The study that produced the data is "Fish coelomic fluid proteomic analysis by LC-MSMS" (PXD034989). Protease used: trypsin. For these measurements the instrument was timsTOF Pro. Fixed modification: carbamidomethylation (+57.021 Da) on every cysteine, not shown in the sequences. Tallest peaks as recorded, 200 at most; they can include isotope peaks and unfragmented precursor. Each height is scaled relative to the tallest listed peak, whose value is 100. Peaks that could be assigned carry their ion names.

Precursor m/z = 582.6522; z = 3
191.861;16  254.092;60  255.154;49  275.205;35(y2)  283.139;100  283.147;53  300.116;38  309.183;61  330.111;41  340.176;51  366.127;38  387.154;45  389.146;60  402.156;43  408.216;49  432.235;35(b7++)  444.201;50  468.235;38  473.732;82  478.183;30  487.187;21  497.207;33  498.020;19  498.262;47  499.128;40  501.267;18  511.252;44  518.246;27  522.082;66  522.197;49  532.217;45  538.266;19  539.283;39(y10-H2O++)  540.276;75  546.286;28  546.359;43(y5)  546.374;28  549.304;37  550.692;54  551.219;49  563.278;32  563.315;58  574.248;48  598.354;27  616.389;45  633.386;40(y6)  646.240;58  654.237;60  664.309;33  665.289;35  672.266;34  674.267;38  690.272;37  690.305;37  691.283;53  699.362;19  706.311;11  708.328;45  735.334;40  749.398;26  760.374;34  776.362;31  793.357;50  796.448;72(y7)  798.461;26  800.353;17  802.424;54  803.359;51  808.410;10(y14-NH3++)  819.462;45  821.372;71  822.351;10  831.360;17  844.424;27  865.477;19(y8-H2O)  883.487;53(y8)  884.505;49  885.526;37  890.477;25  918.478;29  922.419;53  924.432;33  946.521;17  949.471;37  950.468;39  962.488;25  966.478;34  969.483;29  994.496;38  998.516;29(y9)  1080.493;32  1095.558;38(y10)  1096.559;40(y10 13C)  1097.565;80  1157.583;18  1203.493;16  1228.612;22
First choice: LFYVKPDSYSGTLKK (strong)
Error: -3.0 ppm
Share of listed intensity explained: 12%
Backbone bonds with an ion: 7 of 14
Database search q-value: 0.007
Measured neutral mass: 1744.935 Da